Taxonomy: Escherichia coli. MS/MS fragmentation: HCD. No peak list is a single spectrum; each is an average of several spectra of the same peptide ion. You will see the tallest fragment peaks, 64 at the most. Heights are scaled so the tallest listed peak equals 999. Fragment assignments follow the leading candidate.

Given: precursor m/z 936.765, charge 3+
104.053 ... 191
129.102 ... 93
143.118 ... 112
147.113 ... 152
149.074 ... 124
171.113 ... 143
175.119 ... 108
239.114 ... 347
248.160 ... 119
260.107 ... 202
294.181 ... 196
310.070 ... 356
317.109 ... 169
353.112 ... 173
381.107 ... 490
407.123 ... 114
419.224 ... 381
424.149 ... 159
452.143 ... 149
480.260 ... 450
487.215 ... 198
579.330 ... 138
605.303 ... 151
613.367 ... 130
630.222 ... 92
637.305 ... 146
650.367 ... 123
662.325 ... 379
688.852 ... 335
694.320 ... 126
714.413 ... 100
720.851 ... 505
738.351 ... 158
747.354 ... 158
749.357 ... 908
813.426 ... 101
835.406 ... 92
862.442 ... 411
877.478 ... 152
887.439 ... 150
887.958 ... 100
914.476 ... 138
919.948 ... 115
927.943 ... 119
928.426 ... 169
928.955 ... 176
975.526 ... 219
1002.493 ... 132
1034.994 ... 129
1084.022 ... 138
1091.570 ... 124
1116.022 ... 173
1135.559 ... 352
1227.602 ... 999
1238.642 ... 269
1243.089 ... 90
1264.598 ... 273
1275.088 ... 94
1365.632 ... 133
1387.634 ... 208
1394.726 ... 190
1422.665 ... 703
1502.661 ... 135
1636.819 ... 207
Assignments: 175.119 (y1 +R), 720.851 (y11^2), 919.948 (y15^2), 1116.022 (y18^2 +YND), 1275.088 (y21^2 +GNF), 260.107 (b2 +MQ), 1422.665 (y11-18), 688.852 (y11-64^2), 887.958 (y15-64^2), 1084.022 (y18-64^2), 1243.089 (y21-64^2), 104.053 (imm M)
Likeliest peptide: MQGNFYNDAVIDPYM[+15.9949]LERAEIM[+15.9949]R
Match confidence: 60%
Could also be: anything else (prob. 40%)